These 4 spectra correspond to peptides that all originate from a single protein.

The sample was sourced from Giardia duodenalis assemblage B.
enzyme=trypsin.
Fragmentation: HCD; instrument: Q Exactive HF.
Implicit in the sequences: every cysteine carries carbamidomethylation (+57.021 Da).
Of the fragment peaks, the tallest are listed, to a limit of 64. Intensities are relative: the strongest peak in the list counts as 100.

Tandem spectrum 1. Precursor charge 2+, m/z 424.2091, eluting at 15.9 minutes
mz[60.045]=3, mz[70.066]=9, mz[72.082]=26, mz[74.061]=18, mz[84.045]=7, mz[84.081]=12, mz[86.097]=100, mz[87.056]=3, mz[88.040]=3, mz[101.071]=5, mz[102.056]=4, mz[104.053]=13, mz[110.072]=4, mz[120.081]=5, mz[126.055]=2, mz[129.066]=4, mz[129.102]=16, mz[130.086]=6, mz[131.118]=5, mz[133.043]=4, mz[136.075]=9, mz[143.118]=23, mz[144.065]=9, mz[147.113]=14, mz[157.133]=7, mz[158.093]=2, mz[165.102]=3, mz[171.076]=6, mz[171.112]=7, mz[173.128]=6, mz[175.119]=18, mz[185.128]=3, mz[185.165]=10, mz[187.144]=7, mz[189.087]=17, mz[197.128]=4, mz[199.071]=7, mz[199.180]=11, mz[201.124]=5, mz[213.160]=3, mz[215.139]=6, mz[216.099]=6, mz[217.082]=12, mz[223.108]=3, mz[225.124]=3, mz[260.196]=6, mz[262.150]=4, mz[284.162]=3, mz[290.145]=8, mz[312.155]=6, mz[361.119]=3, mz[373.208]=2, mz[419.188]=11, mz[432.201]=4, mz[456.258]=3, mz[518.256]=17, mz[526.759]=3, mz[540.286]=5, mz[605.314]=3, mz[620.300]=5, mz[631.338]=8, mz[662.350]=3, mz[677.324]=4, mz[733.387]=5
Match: DTLVEDR
Certainty: highly likely
Assigned peaks: 86.097 [imm L/I] | 72.082 [imm V] | 74.061 [imm T] | 175.119 [y1+] | 189.087 [a2+] | 518.256 [y4+] | 217.082 [b2+] | 419.188 [y3+] | 185.165 [internal-LV-CO] | 631.338 [y5+] | 290.145 [y2+] | 84.045 [imm E-H2O] | 199.071 [b2-H2O+] | 187.144 [internal-TL-CO] | 312.155 [b3-H2O+] | 215.139 [internal-TL] | 197.128 [internal-TL-H2O] | 102.056 [imm E] | 88.040 [a1+] | 213.160 [internal-LV] | 158.093 [y1-NH3+]

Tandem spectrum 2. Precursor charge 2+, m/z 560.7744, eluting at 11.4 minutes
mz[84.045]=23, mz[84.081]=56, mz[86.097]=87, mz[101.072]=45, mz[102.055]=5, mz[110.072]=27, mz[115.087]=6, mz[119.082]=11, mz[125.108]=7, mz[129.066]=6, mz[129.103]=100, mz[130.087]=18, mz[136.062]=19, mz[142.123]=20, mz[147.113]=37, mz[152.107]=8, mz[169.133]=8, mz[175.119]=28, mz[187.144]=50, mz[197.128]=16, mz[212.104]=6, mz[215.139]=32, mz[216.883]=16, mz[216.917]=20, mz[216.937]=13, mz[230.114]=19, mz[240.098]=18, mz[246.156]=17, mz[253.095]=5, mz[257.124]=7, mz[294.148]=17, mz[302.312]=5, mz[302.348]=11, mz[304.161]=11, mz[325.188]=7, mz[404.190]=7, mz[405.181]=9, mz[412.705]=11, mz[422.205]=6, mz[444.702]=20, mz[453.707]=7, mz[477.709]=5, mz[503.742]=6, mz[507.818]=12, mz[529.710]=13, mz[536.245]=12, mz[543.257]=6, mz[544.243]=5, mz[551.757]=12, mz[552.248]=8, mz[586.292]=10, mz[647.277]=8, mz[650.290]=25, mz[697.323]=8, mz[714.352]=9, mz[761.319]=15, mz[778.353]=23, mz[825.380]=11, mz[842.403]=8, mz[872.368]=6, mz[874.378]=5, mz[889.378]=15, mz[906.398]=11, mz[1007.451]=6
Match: LTQQNNQM[+15.9949]K
Certainty: almost certain
Assigned peaks: 129.103 [y1-H2O+] | 86.097 [imm L/I] | 84.081 [imm K-NH3] | 187.144 [a2+] | 101.072 [imm Q] | 147.113 [y1+] | 215.139 [b2+] | 650.290 [y5+] | 778.353 [y6+] | 84.045 [imm Q-NH3] | 130.087 [y1-NH3+] | 294.148 [y2+] | 197.128 [b2-H2O+] | 761.319 [y6-NH3+] | 889.378 [y7-NH3+] | 536.245 [y4+] | 906.398 [y7+] | 586.292 [y5-CH4SO+] | 714.352 [y6-CH4SO+] | 405.181 [y3-NH3+] | 842.403 [y7-CH4SO+] | 325.188 [b3-H2O+] | 453.707 [y7++] | 1007.451 [y8+] | 422.205 [y3+]

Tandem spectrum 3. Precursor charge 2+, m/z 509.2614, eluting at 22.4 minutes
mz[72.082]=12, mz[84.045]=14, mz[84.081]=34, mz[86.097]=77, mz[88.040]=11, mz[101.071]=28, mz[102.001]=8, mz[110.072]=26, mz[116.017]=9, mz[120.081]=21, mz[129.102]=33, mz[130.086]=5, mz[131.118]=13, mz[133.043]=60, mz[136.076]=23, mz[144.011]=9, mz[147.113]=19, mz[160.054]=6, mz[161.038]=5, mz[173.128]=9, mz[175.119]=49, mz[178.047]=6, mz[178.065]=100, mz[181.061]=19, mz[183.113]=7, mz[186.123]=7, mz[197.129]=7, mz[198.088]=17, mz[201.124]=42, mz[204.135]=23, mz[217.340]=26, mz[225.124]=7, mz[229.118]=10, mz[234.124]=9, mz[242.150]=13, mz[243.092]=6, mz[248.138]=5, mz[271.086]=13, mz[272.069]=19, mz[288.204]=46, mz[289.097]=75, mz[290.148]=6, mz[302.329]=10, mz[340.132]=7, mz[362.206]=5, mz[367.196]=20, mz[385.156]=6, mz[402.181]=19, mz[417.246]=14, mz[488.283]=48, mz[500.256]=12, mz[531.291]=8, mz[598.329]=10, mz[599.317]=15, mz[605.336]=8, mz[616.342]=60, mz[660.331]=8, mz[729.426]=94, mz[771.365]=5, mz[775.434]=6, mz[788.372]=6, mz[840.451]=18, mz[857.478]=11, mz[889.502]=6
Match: CQLQAELR
Certainty: almost certain
Assigned peaks: 729.426 [y6+] | 86.097 [imm L/I] | 289.097 [b2+] | 133.043 [a1+] | 616.342 [y5+] | 175.119 [y1+] | 488.283 [y4+] | 288.204 [y2+] | 101.071 [imm Q] | 272.069 [b2-NH3+] | 402.181 [b3+] | 840.451 [y7-NH3+] | 599.317 [y5-NH3+] | 417.246 [y3+] | 84.045 [imm E-H2O] | 242.150 [internal-QL] | 271.086 [b2-H2O+] | 500.256 [precursor-H2O++] | 857.478 [y7+] | 598.329 [y5-H2O+] | 385.156 [b3-NH3+]

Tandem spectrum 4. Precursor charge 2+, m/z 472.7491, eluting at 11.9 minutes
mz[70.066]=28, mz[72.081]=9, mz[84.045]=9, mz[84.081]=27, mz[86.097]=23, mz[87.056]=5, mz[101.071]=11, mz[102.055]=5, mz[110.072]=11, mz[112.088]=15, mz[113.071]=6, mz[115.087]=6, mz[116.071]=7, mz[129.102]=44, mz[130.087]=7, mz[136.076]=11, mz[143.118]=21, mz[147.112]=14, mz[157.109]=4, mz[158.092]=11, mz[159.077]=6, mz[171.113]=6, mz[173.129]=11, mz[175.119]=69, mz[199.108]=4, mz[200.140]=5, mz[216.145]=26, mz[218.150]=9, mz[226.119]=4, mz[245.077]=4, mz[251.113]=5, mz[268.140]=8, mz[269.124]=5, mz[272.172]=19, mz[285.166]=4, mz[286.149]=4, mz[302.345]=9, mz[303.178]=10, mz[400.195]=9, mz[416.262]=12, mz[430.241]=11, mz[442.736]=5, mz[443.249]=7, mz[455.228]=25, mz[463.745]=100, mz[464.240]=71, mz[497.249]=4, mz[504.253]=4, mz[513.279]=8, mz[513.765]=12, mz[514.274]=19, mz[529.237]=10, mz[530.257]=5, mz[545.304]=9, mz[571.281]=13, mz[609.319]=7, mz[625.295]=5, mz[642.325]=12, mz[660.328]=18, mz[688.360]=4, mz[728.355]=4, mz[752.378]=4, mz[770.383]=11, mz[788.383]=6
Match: QRDELQR
Certainty: almost certain
Assigned peaks: 463.745 [precursor-H2O++] | 464.240 [precursor-NH3++] | 175.119 [y1+] | 86.097 [imm L/I] | 660.328 [y5+] | 112.088 [imm R-NH3] | 416.262 [y3+] | 642.325 [b5+] | 158.092 [y1-NH3+] | 770.383 [b6+] | 101.071 [a1+] | 303.178 [y2+] | 529.237 [b4+] | 84.045 [imm E-H2O] | 545.304 [y4+] | 400.195 [b3+] | 268.140 [b2-NH3+] | 102.055 [imm E] | 625.295 [b5-NH3+] | 286.149 [y2-NH3+] | 245.077 [internal-DE] | 285.166 [b2+] | 157.109 [y1-H2O+]

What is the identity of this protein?
Median body protein / Chromosome segregation protein SMC (QR46_1201, A0A132NXI7).

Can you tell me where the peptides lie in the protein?
DTLVEDR (41-47), CQLQAELR (129-136), QRDELQR (224-230), LTQQNNQMK (815-823).

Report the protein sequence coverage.
31 of the 857 residues, or 4%.